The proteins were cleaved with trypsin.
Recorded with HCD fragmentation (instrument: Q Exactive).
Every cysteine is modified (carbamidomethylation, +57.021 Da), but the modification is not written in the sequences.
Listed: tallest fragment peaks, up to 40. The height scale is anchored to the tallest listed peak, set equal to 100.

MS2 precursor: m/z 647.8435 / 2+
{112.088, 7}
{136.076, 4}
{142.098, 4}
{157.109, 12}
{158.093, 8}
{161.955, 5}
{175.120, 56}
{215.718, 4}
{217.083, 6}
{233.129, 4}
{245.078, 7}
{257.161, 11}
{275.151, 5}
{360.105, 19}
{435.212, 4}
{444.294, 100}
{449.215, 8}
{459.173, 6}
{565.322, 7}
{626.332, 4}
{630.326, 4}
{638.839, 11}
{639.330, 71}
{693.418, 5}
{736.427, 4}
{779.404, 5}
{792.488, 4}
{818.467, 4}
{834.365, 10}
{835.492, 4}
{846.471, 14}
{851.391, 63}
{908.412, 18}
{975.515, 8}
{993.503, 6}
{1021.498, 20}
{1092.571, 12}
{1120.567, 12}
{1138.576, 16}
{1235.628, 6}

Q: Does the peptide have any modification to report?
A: No reportable modification.

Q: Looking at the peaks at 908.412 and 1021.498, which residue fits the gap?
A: Spacing 113.086 -> leucine or isoleucine (L/I), residue mass 113.084.

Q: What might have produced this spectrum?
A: RYESSIDGLVR 99%

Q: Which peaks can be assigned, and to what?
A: {"444.294": "y4", "639.330": "prec-NH3^2+", "851.391": "b7", "175.120": "y1", "1021.498": "b9", "908.412": "b8", "1138.576": "y10", "846.471": "y8", "157.109": "y1-H2O", "1120.567": "b10", "1092.571": "a10", "638.839": "prec-H2O^2+", "257.161": "y2-NH3", "834.365": "b7-NH3", "975.515": "y9", "449.215": "b3", "158.093": "y1-NH3", "112.088": "immonium R-NH3", "217.083": "internal ES", "993.503": "a9", "136.076": "immonium Y"}

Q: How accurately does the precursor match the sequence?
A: Referenced to the computed m/z of 647.8411, the error is +3.7 ppm.

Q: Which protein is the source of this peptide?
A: 5-formaminoimidazole-4-carboxamide-1-(beta)-D-ribofuranosyl 5'-monophosphate synthetase (purP, Q6LXH8), residues 228 to 238.

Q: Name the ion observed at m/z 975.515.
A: Ion: y9. m/z: 975.515. Corresponds to the last 9 residues (ESSIDGLVR), charge 1+.

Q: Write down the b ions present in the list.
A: b3, b7, b8, b9 and b10.